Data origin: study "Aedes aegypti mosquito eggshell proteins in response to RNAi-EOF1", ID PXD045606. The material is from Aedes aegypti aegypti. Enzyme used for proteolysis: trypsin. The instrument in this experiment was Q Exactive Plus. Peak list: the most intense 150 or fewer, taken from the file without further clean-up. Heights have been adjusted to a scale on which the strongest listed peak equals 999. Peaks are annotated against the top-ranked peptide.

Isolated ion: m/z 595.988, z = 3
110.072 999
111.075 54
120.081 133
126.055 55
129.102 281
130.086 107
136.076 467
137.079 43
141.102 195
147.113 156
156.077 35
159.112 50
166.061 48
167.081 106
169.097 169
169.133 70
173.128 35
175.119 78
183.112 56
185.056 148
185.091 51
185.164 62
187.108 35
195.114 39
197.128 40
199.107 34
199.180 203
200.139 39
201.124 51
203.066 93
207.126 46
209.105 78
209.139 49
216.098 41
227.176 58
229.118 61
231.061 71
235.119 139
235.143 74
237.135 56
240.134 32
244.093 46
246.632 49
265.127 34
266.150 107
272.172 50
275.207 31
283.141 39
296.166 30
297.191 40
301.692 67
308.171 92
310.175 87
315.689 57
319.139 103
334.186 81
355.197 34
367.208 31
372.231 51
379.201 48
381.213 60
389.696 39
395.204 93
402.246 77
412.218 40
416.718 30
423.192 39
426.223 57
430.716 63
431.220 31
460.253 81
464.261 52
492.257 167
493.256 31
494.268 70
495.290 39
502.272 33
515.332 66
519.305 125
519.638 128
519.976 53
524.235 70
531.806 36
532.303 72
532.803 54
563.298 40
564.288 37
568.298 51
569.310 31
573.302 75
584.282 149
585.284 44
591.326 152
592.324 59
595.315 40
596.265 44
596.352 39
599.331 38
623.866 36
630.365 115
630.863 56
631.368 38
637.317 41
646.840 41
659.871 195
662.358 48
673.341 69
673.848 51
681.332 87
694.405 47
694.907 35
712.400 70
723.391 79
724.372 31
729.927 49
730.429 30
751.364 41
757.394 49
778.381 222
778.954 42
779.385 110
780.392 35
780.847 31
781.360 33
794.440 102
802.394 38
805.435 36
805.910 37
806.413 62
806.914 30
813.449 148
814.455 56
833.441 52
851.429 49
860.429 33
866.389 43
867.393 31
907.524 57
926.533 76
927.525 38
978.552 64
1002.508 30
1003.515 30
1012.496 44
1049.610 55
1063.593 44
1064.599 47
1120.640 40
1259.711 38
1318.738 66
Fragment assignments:
147.113,y1+
310.175,y2+
381.213,y3+
712.400,y6+
813.449,y7+
926.533,y8+
1063.593,y9+
532.303,y9++
1259.711,y11+
630.365,y11++
694.405,y12++
729.927,y13++
519.305,y14+++
231.061,b2+
860.429,b8+
430.716,b8++
573.302,b11++
646.840,b12++
129.102,y1-H2O+
130.086,y1-NH3+
203.066,a2+
297.191,internal PAK
334.186,internal PVH
412.218,internal DPAK
110.072,Imm-H
120.081,Imm-F
136.076,Imm-Y
111.075,Imm-H 13C
137.079,Imm-Y 13C
431.220,b8++ 13C
519.638,y14+++ 13C
519.976,y14+++ 13C2
532.803,y9++ 13C
630.863,y11++ 13C
631.368,y11++ 13C2
694.907,y12++ 13C
730.429,y13++ 13C
814.455,y7+ 13C
1064.599,y9+ 13C
Peptide: DDPAKPVHLTAFLAYK
Confidence: 99%
Alternative assignments: none found
Mods: none
Molecular formula: C84H128N20O23
Calculated monoisotopic mass: 1784.9461 Da
Matched intensity: 38%
Cleavages seen: 13 of 15
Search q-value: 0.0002
From protein: Ribosomal protein L3 (110678949, Q1HR77)
Protein positions: 35-50
Protein's organism: Aedes aegypti
Measured neutral mass: 1784.942 Da
Stretches of unproven order: P6-V7